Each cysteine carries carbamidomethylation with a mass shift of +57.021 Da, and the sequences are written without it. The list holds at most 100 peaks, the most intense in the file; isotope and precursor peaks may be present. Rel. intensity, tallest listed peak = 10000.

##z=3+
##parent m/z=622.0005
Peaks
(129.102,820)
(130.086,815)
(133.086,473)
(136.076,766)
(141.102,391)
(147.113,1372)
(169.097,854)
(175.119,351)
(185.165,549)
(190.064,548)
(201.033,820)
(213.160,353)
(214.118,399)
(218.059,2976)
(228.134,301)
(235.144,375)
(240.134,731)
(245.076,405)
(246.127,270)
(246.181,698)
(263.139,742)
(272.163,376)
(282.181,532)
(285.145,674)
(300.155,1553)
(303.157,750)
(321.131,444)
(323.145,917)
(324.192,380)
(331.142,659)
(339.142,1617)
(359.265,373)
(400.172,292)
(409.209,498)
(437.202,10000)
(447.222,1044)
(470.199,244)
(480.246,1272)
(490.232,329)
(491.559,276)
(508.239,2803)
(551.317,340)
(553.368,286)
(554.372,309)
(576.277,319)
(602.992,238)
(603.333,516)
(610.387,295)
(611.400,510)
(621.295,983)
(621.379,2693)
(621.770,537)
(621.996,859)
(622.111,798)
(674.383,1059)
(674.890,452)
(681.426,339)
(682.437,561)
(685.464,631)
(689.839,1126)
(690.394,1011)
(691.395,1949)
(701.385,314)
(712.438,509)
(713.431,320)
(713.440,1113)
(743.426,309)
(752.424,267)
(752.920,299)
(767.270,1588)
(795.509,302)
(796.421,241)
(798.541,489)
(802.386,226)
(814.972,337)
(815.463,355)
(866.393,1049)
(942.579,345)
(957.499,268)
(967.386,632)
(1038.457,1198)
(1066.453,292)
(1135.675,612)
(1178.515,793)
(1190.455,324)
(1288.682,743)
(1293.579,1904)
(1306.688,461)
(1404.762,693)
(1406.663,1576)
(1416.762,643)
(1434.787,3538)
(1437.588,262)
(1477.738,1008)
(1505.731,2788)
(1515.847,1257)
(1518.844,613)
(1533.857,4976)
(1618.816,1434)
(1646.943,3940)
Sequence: GCIVSPDLSVLNLVIVK + a calcium ion in place of two protons (+37.947 Da) (site open)
How sure: good
Marked peaks:
mz,ion
129.102,y1-H2O
130.086,y1-NH3
147.113,y1
190.064,a2
218.059,b2
246.181,y2
331.142,b3
359.265,y3
602.992,y16+++
674.383,y12++
674.890,y12++ M+1
685.464,y6
767.270,b7
798.541,y7
814.972,y15-H2O++
815.463,y15-NH3++
967.386,b9
1038.457,a10
1066.453,b10
1293.579,b12
1406.663,b13
1434.787,y13
1477.738,a14
1505.731,b14
1515.847,y14-H2O
1533.857,y14
1618.816,b15
1646.943,y15

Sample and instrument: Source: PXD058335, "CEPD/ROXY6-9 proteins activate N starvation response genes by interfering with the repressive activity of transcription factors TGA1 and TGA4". Species: Arabidopsis thaliana. Proximity labeling (TurboID) was used to identify proteins near the glutaredoxin-like protein ROXY9/CEPD in Arabidopsis roots, to understand how CEPDs activate nitrogen starvation response genes through TGA1/TGA4 transcription factors. Roots from UBQ10:HA2-TurboID-ROXY9 lines (cepd quadruple mutant background) and a UBQ10:HA2-TurboID control line, grown under full-nutrition or full-to-low nitrogen transfer regimes, were biotin-labeled in 4 independent experiments. Conditions of this sample: strain: Col-0; material: root; treatment: biotin 150 µM, 1 h; extract: streptavidin pull-down of biotinylated proteins. Cleaved with trypsin. Instrument | Q Exactive HF. These are deconvoluted peaks, so an ion of higher charge, the precursor included, can appear at its 1+ m/z.